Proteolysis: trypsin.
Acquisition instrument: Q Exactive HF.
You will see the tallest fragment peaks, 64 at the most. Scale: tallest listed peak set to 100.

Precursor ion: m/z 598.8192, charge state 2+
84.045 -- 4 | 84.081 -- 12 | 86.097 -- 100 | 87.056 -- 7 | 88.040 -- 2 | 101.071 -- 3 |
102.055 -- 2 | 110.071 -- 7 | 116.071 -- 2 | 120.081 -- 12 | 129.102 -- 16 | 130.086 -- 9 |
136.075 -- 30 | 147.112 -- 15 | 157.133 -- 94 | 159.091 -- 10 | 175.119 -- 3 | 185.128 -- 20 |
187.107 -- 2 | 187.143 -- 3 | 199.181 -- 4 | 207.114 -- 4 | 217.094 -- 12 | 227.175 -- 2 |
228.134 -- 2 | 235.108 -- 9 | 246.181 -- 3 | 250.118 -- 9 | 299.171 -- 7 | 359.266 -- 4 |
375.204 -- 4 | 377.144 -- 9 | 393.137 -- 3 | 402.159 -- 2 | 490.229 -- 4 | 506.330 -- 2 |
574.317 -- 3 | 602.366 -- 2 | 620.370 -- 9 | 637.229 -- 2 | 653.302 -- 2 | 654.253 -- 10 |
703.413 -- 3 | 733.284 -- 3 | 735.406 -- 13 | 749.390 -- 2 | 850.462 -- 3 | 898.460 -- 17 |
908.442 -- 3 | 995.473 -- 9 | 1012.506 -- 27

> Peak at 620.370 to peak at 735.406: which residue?
Spacing 115.036 -> aspartate (D), residue mass 115.027.

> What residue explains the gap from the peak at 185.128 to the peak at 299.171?
Here the gap is 114.043, a match for asparagine (N) with its residue mass of 114.043.

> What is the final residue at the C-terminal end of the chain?
Lysine, symbol K.

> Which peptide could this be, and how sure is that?
1. AINYDNFLVK (confident)

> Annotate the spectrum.
147.112 is y(1) | 246.181 is y(2) | 359.266 is y(3) | 506.330 is y(4) | 620.370 is y(5) | 735.406 is y(6) | 898.460 is y(7) | 1012.506 is y(8) | 185.128 is b(2) | 299.171 is b(3) | 129.102 is y(1)-H2O | 130.086 is y(1)-NH3 | 995.473 is y(8)-NH3 | 157.133 is a(2) | 228.134 is IN internal | 375.204 is NFL internal | 377.144 is DNF internal | 393.137 is NYD internal | 490.229 is DNFL internal | 84.081 is immonium K-NH3 | 86.097 is immonium L/I | 87.056 is immonium N | 88.040 is immonium D | 120.081 is immonium F | 136.075 is immonium Y

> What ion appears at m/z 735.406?
The ion observed at m/z 735.406 is y(6). It represents the last 6 residues (DNFLVK), charge 1+.

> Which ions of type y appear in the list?
y1, y2, y3, y4, y5, y6, y7 and y8.